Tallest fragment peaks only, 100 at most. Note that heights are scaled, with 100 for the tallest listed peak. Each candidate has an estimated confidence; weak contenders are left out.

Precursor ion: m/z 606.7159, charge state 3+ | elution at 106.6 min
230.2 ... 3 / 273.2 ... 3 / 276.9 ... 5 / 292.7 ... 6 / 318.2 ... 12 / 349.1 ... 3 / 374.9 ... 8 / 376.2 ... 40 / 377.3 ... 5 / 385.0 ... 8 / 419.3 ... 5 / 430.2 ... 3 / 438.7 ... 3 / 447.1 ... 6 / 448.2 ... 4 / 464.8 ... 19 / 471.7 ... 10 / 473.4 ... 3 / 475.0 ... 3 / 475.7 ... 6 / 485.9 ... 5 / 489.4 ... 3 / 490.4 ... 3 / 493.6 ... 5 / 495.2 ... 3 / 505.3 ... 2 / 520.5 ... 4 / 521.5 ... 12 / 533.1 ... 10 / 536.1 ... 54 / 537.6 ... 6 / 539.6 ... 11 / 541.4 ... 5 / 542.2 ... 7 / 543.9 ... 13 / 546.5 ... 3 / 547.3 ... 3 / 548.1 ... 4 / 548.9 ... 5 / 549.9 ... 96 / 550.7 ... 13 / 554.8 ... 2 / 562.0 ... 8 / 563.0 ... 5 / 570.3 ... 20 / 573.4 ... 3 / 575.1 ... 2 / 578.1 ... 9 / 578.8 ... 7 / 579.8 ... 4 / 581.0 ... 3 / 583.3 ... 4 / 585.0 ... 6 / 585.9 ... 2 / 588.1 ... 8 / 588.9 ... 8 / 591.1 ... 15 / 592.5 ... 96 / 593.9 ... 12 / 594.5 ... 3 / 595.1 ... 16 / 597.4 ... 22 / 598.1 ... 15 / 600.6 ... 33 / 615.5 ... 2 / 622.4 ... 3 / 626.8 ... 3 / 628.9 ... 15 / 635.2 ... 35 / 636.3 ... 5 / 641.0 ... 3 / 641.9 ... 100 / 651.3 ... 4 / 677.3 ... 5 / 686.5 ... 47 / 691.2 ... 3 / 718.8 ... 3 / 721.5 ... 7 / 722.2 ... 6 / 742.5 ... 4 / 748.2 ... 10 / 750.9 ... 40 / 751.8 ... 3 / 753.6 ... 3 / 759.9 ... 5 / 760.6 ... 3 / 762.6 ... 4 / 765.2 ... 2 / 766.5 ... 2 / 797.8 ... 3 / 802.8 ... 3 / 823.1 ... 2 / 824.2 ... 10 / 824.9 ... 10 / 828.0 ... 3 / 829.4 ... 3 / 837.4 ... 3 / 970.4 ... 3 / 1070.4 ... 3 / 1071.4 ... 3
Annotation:
318.2: y(3)^2
374.9: y(4)^2
376.2: y(1)
377.3: y(1) isotope
471.7: b(6)^2
536.1: y(2)
592.5: b(8)^2
635.2: y(3)
636.3: y(3) isotope
641.9: b(9)^2
748.2: y(4)
829.4: b(5)
Match: (tmt)-LLYPLLQIVC(cam)K(tmt) 99%
Mods: a TMT 6/10/11-plex tag on the N-terminus, carbamidomethylation on C10 and a TMT 6/10/11-plex tag on K11 | Share of listed intensity explained: 35% | Bond coverage: 6 of 10 | Source protein: Importin-4 (Ipo4, Q8VI75) | Location: 391-401 | Species: Mus musculus | Neutral mass: 1817.126 Da | Residues the ladder does not order: L1-L5

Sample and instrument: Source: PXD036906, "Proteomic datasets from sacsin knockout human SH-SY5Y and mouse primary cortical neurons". The biological source of the sample is Mus musculus. Enzymatic digestion was performed using trypsin. The method of fragmentation was CID. Fragments were measured at unit resolution, so match them within 0.5 m/z.